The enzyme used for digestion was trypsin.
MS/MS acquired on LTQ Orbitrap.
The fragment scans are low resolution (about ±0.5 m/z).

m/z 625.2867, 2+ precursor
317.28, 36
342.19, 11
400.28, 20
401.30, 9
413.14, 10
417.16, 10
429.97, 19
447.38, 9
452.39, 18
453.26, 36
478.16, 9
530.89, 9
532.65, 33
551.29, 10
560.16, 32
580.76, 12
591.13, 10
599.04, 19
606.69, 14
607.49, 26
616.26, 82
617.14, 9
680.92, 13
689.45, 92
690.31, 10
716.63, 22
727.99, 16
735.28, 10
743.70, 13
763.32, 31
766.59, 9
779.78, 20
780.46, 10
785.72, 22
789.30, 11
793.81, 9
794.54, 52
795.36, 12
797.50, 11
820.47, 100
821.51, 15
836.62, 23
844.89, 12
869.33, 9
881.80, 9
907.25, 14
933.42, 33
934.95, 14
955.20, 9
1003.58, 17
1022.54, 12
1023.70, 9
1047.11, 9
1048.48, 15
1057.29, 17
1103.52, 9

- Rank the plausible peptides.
  #1 SNDLGFYFMR, 0.99

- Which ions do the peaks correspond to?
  {"y3": 453.26, "y5": 763.32, "y6": 820.47, "y7": 933.42, "y8": 1048.48, "b3": 317.28, "b4-NH3": 413.14, "y6 isotope": 821.51}

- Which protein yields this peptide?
  DNA polymerase V (Os02g0135700, Q6Z823), residues 708 to 717; it is shared, with other genes numbering 1.

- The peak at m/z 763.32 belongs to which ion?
  Identity of m/z 763.32: y5 - the last 5 residues (FYFMR), charge 1+.

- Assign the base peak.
  What appears at m/z 820.47 is y6, namely the last 6 residues (GFYFMR), charge 1+.